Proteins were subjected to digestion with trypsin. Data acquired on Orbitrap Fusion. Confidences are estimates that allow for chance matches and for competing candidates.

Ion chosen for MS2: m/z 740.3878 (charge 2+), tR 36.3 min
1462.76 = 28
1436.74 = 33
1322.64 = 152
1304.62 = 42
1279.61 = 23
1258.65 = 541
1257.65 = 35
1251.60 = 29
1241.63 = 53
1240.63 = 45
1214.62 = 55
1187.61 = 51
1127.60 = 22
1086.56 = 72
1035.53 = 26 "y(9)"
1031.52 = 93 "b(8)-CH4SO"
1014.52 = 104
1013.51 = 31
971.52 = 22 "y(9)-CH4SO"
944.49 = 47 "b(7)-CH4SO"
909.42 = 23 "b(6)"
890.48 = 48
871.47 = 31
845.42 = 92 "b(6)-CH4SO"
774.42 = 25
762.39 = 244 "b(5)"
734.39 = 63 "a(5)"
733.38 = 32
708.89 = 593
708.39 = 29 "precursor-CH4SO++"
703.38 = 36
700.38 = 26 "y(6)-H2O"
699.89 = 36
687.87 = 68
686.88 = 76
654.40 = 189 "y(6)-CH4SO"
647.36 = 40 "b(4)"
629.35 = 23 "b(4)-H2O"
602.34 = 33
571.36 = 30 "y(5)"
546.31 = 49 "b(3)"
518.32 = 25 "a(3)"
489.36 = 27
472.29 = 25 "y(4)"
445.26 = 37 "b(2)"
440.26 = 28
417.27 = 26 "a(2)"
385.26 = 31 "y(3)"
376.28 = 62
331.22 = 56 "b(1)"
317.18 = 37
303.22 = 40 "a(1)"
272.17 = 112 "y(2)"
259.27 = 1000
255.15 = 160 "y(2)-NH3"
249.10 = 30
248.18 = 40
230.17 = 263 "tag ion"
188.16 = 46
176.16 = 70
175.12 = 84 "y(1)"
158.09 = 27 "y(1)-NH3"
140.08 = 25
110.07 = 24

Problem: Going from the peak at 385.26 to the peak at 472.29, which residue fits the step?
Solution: The spacing comes out at 87.03. That corresponds to serine (S), residue mass 87.03.

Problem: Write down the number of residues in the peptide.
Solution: Residues: 11.

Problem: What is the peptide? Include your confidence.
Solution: {"(+229.16)-TNTTDM(+15.99)VSIPR": "very high"}

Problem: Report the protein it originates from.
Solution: Polyisoprenyl-teichoic acid--peptidoglycan teichoic acid transferase TagU (tagU, Q02115), residues 96 to 106; it is shared, with other genes numbering 1.

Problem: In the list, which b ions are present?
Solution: b1, b2, b3, b4, b5 and b6.